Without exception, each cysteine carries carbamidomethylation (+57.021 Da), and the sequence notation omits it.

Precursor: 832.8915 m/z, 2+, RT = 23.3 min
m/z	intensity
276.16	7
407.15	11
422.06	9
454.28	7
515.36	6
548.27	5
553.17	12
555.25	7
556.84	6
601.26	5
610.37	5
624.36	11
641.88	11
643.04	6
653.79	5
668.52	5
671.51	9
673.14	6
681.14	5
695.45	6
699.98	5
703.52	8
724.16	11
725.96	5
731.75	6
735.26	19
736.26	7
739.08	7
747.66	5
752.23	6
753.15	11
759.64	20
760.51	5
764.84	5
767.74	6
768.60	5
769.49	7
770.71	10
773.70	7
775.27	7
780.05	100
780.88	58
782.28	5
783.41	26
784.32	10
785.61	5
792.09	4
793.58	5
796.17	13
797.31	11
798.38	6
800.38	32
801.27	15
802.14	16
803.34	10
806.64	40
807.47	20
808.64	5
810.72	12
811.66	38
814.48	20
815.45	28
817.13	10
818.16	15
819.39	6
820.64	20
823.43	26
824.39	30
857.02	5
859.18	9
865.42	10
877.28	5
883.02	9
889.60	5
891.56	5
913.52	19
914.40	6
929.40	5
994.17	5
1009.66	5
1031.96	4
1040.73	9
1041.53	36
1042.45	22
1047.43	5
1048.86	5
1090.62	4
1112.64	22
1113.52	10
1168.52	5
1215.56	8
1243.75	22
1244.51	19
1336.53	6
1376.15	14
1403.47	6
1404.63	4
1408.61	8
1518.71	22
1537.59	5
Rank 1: TRAPASSEIQAMCDK (prob. 99%)
Modified residues: only the fixed ones; Share of listed intensity explained: 27%; Bonds covered: 8 of 14; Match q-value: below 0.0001; Observed mass: 1663.768 Da
Ions assigned:
y3	422.06
y4	553.17
y5	624.36
b7	671.51
y6-NH3	735.26
y6-NH3 13C	736.26
y6	752.23
b8-NH3	783.41
b8-NH3 13C	784.32
b8	800.38
b8 13C	801.27
y7	865.42
b9	913.52
b9 13C	914.40
b10	1041.53
b10 13C	1042.45
b11	1112.64
b11 13C	1113.52
y10	1168.52
b12	1243.75
b14	1518.71

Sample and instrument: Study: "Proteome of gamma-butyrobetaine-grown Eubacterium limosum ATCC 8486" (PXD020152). Sample: Eubacterium limosum. Experimental condition: strain: ATCC 8486; genome: CP019962.1; material: cells; treatment: gamma-butyrobetaine as growth substrate; dose: 50 mM; medium: defined anaerobic low salt medium. The enzyme used for digestion was trypsin. Measurements were performed with Orbitrap Fusion as the instrument. Fragment masses are of low resolution, good to about 0.5 m/z.